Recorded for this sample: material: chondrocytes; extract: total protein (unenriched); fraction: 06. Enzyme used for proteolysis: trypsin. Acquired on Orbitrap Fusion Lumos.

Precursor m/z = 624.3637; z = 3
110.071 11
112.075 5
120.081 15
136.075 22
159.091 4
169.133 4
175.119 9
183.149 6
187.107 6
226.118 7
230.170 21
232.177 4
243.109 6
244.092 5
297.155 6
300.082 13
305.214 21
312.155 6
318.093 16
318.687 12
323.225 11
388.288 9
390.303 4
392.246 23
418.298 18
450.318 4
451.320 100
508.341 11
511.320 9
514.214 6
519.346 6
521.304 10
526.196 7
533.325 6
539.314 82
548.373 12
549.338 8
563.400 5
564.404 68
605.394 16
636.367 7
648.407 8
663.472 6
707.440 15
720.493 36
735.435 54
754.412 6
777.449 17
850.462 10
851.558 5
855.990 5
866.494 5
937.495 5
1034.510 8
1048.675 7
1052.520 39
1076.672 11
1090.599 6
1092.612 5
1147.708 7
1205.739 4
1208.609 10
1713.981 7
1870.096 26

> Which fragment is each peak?
y1: 451.320
y2: 564.404
y3: 663.472
y4: 720.493
b1: 392.246
b2: 539.314
b3: 636.367
b4: 735.435
b5: 850.462
b6: 937.495
b7: 1052.520
b9: 1208.609
b2-H2O: 521.304
b7-H2O: 1034.510
a4: 707.440
int. N[+0.9840]SD-H2O: 300.082
int. PVN[+0.9840]: 312.155
int. N[+0.9840]SD: 318.093
int. PVN[+0.9840]SD: 514.214
imm F: 120.081
tag ion: 305.214

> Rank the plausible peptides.
#1 [+304.2071]-SFPVN[+0.9840]SDVGVLK[+304.2071] | high, 99%

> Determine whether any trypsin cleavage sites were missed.
No missed sites.

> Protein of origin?
Coatomer subunit delta (Arcn1, Q5XJY5), residues 352 to 363.

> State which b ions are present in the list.
b1, b2, b3, b4, b5, b6, b7 and b9.

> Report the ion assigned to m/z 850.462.
The peak at m/z 850.462 belongs to b5, i.e. the first 5 residues (SFPVN), charge 1+.